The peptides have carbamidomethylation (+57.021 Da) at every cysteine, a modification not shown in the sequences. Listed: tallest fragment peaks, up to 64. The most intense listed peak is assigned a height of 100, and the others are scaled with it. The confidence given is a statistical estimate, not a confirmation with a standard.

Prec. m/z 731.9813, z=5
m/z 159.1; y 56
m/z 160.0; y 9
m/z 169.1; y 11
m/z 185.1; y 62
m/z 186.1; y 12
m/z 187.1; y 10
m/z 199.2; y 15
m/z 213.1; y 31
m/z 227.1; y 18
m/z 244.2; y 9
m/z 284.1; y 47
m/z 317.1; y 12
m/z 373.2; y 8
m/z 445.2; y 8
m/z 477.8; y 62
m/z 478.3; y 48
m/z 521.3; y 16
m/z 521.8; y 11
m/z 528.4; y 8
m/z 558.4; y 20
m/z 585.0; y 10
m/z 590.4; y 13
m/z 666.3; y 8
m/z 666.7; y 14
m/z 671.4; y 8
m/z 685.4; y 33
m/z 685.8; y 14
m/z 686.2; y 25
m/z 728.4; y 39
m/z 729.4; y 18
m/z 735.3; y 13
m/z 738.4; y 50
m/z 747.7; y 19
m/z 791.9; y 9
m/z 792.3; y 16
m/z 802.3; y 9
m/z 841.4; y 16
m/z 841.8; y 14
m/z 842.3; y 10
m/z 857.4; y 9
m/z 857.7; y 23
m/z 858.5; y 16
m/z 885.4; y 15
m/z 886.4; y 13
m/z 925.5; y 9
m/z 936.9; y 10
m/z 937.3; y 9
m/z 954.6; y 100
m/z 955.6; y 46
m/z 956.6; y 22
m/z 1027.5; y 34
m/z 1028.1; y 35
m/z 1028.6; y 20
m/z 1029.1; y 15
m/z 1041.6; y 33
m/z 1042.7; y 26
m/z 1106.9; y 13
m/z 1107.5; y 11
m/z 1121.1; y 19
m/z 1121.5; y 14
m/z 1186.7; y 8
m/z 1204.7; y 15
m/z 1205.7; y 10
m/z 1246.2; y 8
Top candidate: VLPADPFVINHPDEHLVSVEGWYSPEGIIQGIK
ID confidence: 90%
Cleavages seen: 12 of 32
Order not fixed by the main ion series: V1-L2, P3-D13, E14-H15, L16-W22, G31-K33
Peak labels: 159.1 -> immonium W, 185.1 -> a2, 213.1 -> b2, 317.1 -> y3, 445.2 -> y4, 477.8 -> y9^2, 521.3 -> y10^2, 558.4 -> y5, 671.4 -> y6, 728.4 -> y7, 729.4 -> y7 iso1, 841.4 -> b15^2, 857.7 -> y8, 954.6 -> y9, 955.6 -> y9 iso1, 1041.6 -> y10, 1042.7 -> y10 iso1, 1121.1 -> y20^2, 1204.7 -> y11, 1205.7 -> y11 iso1

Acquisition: Sample origin: Arabidopsis thaliana. Experimental condition: material: seedlings (2-week-old); extract: anti-GFP immunoprecipitate. Digestion enzyme: trypsin. The instrument used was Orbitrap Fusion. MS2 resolution: low (0.5 m/z tolerance).